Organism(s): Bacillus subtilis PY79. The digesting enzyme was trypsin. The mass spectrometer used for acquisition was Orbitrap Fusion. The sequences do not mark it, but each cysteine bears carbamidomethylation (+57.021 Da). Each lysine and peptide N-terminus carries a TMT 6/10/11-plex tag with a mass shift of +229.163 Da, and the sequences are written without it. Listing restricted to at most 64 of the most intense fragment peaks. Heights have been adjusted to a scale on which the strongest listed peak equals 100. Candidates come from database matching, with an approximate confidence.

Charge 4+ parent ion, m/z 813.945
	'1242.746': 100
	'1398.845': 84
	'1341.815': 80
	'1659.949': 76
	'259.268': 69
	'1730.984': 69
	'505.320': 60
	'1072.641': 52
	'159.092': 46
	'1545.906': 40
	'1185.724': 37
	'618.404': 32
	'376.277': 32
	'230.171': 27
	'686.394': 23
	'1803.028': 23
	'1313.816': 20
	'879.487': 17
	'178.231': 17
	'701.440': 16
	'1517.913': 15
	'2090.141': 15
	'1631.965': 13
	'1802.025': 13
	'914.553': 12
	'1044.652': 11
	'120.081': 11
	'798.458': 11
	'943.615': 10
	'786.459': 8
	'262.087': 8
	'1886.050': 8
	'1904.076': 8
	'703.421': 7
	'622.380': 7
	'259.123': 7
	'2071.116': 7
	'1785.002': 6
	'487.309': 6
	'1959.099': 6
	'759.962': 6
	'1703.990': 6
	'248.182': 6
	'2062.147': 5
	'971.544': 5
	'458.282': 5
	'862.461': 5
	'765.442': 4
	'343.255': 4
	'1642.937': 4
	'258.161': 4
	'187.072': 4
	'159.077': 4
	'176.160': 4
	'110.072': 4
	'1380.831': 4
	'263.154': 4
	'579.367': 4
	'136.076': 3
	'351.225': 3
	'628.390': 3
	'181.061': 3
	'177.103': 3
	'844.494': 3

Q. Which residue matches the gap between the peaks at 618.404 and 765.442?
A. That is a gap of 147.038, so it matches methionine (M) with oxidation (residue mass 147.035).

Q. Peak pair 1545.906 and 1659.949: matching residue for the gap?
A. Spacing 114.043 -> asparagine (N), residue mass 114.043.

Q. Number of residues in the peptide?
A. It contains 23 residues.

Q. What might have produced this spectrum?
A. LKNEEIGVGFNAATGEWVNM(ox)IEK
Probability: 99%
Next best: none

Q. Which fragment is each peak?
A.
1242.746,b7
1398.845,b9
1341.815,b8
1659.949,b11
1730.984,b12
505.320,y2
1072.641,b5
159.092,immonium W
1545.906,b10
1185.724,b6
618.404,y3
376.277,y1
230.171,tag ion
1803.028,b13 M+1
1313.816,a8
879.487,y5
701.440,y4-CH4SO
1517.913,a10
1631.965,a11
1802.025,b13
914.553,y6-CH4SO
1044.652,a5
120.081,immonium F
262.087,internal NM(ox)
1886.050,b14-NH3
2071.116,b16-H2O
1785.002,b13-NH3
487.309,y2-H2O
971.544,b15-H2O(2+)
862.461,y5-NH3
765.442,y4
343.255,b1
1642.937,b11-NH3
187.072,internal GE
159.077,internal TG
1380.831,b9-H2O

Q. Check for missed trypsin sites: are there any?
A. It contains 1, located after K2.

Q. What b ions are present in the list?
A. b1, b5, b6, b7, b8, b9, b10, b11, b12 and b13.

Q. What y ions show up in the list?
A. y1, y2, y3, y4 and y5.

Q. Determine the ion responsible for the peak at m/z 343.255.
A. The identity of the m/z 343.255 peak is b1: the first residue (L), charge 1+.